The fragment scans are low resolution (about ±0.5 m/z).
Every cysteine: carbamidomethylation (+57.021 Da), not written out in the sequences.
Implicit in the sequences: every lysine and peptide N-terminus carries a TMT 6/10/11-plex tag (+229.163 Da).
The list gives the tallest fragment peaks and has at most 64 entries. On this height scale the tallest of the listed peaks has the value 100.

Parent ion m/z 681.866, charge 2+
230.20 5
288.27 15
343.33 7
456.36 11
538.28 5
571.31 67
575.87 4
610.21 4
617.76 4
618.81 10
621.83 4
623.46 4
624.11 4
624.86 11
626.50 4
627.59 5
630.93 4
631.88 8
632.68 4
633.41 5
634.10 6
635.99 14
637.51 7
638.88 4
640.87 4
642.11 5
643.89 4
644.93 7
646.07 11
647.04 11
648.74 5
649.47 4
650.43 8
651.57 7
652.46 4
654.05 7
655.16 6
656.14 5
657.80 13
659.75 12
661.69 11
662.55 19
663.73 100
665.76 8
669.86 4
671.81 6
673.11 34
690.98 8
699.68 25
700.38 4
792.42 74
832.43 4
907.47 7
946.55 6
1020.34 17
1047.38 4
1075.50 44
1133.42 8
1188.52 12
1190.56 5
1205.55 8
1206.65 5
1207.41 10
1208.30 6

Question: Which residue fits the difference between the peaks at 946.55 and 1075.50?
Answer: The step is 128.95; glutamate (E) has residue mass 129.04 and matches it.

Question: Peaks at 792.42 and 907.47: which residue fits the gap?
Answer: The gap amounts to 115.05; the matching residue is aspartate (D) at residue mass 115.03.

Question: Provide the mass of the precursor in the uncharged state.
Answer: M = (m/z − 1.00728) × 2 = 1361.717 Da.

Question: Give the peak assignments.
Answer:
288.27	y2
343.33	b1
456.36	b2
571.31	b3
673.11	precursor-H2O^2+
792.42	y6
832.43	b5
907.47	y7
946.55	b6
1020.34	y8
1075.50	b7
1188.52	b8

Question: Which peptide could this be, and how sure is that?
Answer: LLDTCNEIR
Estimated confidence: almost certain, 99%
Lower-ranked matches: none close